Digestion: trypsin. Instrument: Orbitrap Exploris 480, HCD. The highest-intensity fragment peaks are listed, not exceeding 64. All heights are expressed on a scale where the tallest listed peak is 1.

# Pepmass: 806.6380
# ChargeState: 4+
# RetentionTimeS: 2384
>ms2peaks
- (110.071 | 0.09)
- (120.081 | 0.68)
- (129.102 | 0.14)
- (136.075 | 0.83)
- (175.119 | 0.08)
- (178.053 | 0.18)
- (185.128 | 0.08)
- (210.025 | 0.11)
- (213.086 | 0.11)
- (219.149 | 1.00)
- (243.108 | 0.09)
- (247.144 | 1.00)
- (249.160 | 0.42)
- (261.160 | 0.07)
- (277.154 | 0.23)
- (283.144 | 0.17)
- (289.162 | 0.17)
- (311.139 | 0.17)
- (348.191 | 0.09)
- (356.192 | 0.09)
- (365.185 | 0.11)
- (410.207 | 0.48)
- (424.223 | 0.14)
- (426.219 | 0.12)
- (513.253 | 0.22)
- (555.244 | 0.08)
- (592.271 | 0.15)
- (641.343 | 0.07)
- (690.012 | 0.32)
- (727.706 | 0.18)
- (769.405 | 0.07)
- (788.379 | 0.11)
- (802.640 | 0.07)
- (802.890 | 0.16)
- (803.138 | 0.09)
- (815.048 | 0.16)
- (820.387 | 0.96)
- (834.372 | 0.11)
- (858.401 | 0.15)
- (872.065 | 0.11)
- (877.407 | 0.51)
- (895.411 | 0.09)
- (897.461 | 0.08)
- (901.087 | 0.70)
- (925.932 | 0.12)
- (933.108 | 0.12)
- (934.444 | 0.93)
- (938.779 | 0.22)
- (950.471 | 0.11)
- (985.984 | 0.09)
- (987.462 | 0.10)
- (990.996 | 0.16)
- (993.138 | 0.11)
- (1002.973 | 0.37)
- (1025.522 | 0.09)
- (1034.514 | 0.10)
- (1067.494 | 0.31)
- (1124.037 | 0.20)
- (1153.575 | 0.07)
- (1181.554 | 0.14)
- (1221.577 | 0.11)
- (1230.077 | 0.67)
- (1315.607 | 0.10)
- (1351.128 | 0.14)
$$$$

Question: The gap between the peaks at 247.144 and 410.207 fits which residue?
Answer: The interval measures 163.063 and matches tyrosine (Y), residue mass 163.063.

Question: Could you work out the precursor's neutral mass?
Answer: 3222.523 Da, obtained as 4 × (m/z − 1.00728).

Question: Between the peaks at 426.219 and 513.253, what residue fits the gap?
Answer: They sit 87.034 apart, and that matches serine (S) (residue mass 87.032).

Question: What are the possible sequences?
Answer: VFYLAGNPDIEHPETMQQQQQQKSHGGR [99%]

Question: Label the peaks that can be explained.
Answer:
247.14 b2
219.15 a2
820.39 y21(3+)
934.44 y16(2+)
136.08 imm Y
901.09 y24(3+)
120.08 imm F
1230.08 y21(2+)
877.41 y23(3+)
410.21 b3
249.16 internal YL-CO
1002.97 y17(2+)
1067.49 y18(2+)
277.15 internal YL
938.78 y25(3+)
513.25 y5
1124.04 y19(2+)
289.16 y3
283.14 internal FY-CO
311.14 internal FY
858.40 y22(3+)
592.27 internal PDIEH
1351.13 y24(2+)
424.22 internal FYL
1181.55 y20(2+)
925.93 y16-NH3(2+)
426.22 y4
993.14 y26(3+)
213.09 internal PD
1315.61 y23(2+)
1025.52 y9
110.07 imm H
348.19 internal YLA
243.11 internal AGN
356.19 internal LAGN
897.46 y8
175.12 y1
185.13 internal LA
641.34 y6
769.41 y7
1153.58 y10

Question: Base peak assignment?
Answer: The peak at m/z 247.144 comes from b2, that is, the first 2 residues (VF), charge 1+.

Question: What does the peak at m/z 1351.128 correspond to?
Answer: You are looking at y24(2+) at m/z 1351.128, which corresponds to the last 24 residues (AGNPDIEHPETMQQQQQQKSHGGR), charge 2+.

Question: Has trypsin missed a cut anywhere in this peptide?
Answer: The missed-cleavage count is 1, with no cut after K23.